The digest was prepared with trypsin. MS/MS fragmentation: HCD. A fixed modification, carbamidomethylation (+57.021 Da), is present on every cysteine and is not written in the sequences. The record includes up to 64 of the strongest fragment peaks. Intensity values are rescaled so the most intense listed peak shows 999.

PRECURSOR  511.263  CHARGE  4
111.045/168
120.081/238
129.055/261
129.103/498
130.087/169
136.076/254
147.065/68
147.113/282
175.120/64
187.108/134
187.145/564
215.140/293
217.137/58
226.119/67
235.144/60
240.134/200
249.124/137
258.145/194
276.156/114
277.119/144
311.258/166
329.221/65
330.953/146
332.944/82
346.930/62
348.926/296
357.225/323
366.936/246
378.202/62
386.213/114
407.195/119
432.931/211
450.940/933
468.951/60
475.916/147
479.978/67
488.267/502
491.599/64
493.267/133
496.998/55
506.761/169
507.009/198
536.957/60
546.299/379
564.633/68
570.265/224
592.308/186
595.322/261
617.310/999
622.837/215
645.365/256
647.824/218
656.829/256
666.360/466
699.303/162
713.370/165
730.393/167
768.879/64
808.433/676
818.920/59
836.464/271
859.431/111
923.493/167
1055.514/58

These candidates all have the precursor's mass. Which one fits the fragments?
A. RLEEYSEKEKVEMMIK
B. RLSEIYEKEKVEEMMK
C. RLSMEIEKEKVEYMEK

Best fit: C
Matched fragment ions of the b and y series: 1 for A, 2 for B and 17 for C.

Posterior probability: 0.99
Identified fragments: 129.103 -> y(1)-H2O; 130.087 -> y(1)-NH3; 136.076 -> imm(Y); 147.113 -> y(1); 258.145 -> y(2)-H2O; 276.156 -> y(2); 277.119 -> y(4)-NH3^2; 357.225 -> b(3); 407.195 -> y(3); 475.916 -> y(11)^3; 488.267 -> b(4); 491.599 -> b(12)^3; 506.761 -> parent-H2O^4; 507.009 -> parent-NH3^4; 570.265 -> y(4); 592.308 -> y(9)^2; 617.310 -> b(5); 622.837 -> b(10)^2; 647.824 -> y(10)-H2O^2; 656.829 -> y(10)^2; 699.303 -> y(5); 713.370 -> y(11)^2; 730.393 -> b(6); 768.879 -> y(12)-H2O^2; 859.431 -> b(7); 1055.514 -> y(8)